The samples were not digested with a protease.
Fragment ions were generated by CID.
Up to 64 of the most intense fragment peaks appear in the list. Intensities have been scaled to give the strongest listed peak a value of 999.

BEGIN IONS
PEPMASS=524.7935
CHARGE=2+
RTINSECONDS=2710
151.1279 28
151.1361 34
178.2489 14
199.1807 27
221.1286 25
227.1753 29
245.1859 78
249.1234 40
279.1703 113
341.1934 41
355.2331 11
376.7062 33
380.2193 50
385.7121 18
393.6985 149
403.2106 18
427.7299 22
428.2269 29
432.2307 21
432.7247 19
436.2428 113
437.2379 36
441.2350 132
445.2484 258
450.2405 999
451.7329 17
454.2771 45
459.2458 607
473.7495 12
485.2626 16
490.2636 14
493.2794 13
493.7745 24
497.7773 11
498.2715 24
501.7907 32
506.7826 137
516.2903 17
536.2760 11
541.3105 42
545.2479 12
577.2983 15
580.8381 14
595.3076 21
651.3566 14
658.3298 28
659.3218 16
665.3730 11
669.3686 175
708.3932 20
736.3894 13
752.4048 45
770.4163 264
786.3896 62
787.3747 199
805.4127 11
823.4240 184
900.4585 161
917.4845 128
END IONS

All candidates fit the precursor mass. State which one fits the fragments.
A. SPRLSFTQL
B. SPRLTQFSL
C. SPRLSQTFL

The peptide is SPRLSQTFL (C).

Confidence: near certain, 99%
Explained peaks: b8-H2O++ 450.2405 | b8++ 459.2458 | b7+ 770.4163 | b6+ 669.3686 | b8-NH3+ 900.4585 | b8+ 917.4845 | y2+ 279.1703 | y3+ 380.2193 | b4+ 454.2771 | b7-H2O+ 752.4048 | b5+ 541.3105 | b3+ 341.1934 | int. TF 249.1234 | b7-H2O++ 376.7062 | int. TF-CO 221.1286 | y5+ 595.3076 | y6+ 708.3932 | b7++ 385.7121 | y5-H2O+ 577.2983 | y4-H2O+ 490.2636 | b6-H2O+ 651.3566